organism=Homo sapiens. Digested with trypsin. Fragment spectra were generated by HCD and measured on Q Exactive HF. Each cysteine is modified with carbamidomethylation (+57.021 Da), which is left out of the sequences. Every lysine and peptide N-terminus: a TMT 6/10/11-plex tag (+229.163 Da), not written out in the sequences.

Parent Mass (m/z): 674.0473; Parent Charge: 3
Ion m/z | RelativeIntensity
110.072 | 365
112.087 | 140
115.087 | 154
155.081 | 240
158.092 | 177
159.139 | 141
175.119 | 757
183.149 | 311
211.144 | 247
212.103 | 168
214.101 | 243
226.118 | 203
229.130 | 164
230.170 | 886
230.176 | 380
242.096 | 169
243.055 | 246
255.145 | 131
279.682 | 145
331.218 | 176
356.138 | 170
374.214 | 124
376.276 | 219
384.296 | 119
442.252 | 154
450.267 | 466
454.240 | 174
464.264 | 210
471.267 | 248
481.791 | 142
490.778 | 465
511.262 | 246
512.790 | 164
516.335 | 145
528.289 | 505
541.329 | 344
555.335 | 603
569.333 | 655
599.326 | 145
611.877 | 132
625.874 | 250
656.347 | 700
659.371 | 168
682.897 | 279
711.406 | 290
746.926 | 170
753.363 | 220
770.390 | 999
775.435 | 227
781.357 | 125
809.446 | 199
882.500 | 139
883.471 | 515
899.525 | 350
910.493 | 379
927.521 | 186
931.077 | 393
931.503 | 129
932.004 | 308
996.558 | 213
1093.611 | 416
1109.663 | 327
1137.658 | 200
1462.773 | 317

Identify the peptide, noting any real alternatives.
TARPGGGTPLLNGAGPGAAR
Probability correct: 0.99

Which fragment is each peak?
770.390 y9; 230.170 tag ion; 175.119 y1; 656.347 y8; 569.333 b10^2; 883.471 y10; 528.289 y6; 1093.611 y12; 910.493 b8-NH3; 899.525 a8; 541.329 b3-NH3; 1109.663 a10; 1462.773 y17; 183.149 int PL-CO; 711.406 b13^2; 682.897 b12^2; 625.874 b11^2; 471.267 y5; 211.144 int PL; 511.262 y6-NH3; 155.081 int PG; 775.435 b15^2; 753.363 y9-NH3; 996.558 y11; 464.264 b8^2; 226.118 int AGP; 1137.658 b10; 809.446 b7-NH3; 927.521 b8; 158.092 y1-NH3; 331.218 b1; 454.240 y5-NH3; 746.926 b14^2; 212.103 int PGG; 229.130 y2-NH3; 512.790 b9^2; 599.326 y7; 279.682 b3^2; 112.087 imm. R-NH3; 374.214 y4